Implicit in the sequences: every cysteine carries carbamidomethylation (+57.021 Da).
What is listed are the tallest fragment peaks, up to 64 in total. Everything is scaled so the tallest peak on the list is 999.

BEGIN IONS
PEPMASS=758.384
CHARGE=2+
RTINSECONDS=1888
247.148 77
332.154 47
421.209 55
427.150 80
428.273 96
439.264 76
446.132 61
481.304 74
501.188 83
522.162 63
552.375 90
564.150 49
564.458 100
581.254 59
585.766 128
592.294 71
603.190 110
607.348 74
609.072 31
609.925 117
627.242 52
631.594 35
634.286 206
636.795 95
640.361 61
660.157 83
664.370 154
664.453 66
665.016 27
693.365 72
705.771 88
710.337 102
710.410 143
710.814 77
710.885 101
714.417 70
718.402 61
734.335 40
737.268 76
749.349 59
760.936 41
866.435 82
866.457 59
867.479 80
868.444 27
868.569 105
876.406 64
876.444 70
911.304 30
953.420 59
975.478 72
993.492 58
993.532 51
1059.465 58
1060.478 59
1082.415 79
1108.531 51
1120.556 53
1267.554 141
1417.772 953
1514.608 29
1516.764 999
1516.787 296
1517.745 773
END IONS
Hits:
- ILELT[Phospho]PEPDRPR (90%)
Mods: phosphorylation on T5 | Elemental formula: C63H107N18O23P | Theoretical neutral mass: 1514.7494 Da | Share of listed intensity explained: 5% | Bond coverage: 3 of 11 | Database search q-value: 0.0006 | Protein match: Cyclin-dependent kinase 13 (CDK13, Q14004) | Species: Homo sapiens | Observed mass: 1514.753 Da | Order taken from the database: I1-T5, P6-E7, P8-D9, R10-R12
Explained peaks: {"y3": 428.273, "y10-17^2": 636.795, "y5": 640.361, "y7": 866.457, "b7": 876.406}

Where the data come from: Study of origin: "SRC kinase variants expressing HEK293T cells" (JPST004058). The specimen is from Homo sapiens. Recorded for this sample: strain: HEK293T; material: cell lysate; extract: TiO2 phosphopeptide enrichment. Proteins were subjected to digestion with trypsin.